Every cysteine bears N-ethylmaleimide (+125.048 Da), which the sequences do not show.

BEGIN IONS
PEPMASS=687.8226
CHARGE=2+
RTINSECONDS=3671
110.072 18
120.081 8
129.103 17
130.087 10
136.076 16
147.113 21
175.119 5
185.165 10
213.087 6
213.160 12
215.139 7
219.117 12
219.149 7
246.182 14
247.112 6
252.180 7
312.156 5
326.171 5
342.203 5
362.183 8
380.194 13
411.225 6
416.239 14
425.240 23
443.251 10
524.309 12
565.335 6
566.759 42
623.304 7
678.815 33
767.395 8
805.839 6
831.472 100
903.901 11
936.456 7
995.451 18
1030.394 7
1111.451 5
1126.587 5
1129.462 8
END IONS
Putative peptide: ELHCSN[+0.9840]GYVVK (0.95)
Calculated monoisotopic mass: 1373.6286 Da
Precursor error: +1.5 ppm
Intensity explained: 48%
Cleavages seen: 8 of 10
Neutral mass: 1373.631 Da
Explained peaks: 110.072: immonium H; 129.103: y1-H2O; 130.087: y1-NH3; 136.076: immonium Y; 147.113: y1; 215.139: a2; 246.182: y2; 362.183: b3-H2O; 380.194: b3; 565.335: y5; 566.759: y9^2; 623.304: y10^2; 678.815: precursor-H2O^2; 767.395: y7; 995.451: y8; 1030.394: b8; 1111.451: b9-H2O; 1129.462: b9

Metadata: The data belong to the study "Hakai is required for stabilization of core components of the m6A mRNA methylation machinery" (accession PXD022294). Derived from Drosophila melanogaster. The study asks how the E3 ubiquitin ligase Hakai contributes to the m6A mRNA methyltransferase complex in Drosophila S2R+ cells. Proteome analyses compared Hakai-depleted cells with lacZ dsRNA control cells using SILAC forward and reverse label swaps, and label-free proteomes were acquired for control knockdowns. Sample conditions: strain: S2R+; material: cells; silac mix: Hakai knockdown (heavy) vs lacZ control knockdown (light), forward. Peptides were produced with trypsin as the protease. MS instrument: Q Exactive Plus | fragmentation: HCD.